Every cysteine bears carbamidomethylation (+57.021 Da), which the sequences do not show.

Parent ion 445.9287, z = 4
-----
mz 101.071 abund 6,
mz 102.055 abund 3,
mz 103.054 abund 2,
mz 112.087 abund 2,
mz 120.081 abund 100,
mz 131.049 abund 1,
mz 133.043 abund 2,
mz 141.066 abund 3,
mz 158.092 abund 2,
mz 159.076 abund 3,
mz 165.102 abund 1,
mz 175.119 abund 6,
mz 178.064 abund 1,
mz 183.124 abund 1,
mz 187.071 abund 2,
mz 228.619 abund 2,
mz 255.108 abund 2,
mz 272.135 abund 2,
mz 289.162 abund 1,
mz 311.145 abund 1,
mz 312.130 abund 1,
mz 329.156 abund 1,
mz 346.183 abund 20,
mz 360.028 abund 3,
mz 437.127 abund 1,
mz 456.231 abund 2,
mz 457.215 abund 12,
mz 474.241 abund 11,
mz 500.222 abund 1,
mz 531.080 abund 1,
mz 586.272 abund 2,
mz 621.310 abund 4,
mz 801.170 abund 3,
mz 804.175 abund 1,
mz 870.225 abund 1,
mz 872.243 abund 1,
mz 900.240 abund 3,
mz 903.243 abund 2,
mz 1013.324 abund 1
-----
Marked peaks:
mz,ion
120.081,immonium F
346.183,y3
457.215,y4-NH3
474.241,y4
101.071,immonium Q
175.119,y1
621.310,y5
102.055,immonium E
159.076,a2
900.240,b8
801.170,b7
112.087,immonium R-NH3
187.071,b2
133.043,immonium C(cam)
158.092,y1-NH3
272.135,y2-NH3
456.231,y4-H2O
1013.324,b9
289.162,y2
329.156,y3-NH3
872.243,a8
Top hit: GECQSEGVLFFQGNR with an iron(III) ion in place of three protons (+52.911 Da); the site is not settled
P(correct): 90%

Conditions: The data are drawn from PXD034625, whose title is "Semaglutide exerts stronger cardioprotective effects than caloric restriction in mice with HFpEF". The sample comes from Mus musculus. Sample details: material: blood plasma. Proteolytic enzyme: trypsin. The technique used to fragment the peptides was HCD.